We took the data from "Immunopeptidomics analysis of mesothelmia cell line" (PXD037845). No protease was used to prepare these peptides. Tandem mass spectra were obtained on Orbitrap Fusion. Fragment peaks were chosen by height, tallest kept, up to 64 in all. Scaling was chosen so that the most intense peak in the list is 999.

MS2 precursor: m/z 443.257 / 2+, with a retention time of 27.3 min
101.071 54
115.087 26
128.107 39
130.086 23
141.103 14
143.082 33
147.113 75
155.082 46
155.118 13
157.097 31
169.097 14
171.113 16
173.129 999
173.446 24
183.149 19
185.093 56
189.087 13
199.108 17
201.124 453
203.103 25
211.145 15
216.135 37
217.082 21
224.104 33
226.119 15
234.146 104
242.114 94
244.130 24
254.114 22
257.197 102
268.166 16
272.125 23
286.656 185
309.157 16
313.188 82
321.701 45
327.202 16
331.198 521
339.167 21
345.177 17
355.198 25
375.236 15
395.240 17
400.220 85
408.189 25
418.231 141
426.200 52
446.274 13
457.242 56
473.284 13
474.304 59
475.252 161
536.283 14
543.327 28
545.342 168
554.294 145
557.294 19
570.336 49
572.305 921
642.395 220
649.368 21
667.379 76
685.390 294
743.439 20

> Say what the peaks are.
ion	m/z
y1 +K	147.113
y2 +S	234.146
y3 +P	331.198
y4 +S	418.231
y5 +G	475.252
y6 +P	572.305
y6++	286.656
y7 +L	685.390
b2 +TV	201.124
y1-NH3	130.086
y2-H2O	216.135
y3-H2O	313.188
y4-H2O	400.220
y5-H2O	457.242
y6-H2O	554.294
y7-H2O	667.379
a2	173.129
internal-PG	155.082
internal-SP-CO	157.097
internal-LP-CO	183.149
internal-SP	185.093
internal-LP	211.145
internal-PGS-H2O	224.104
internal-PGS	242.114
internal-SPS-H2O	254.114
internal-LPG	268.166
internal-SPS	272.125
internal-PGSP	339.167
internal-LPGS	355.198
internal-PGSPS	426.200

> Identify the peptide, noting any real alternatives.
TVLPGSPSK
Probability: 0.99
Probably mixed in: AATPAVRTV [z=2] - b2 143.082, b3 244.130, y3 375.236, y4 474.304, y5 545.342, y6 642.395, y7 743.439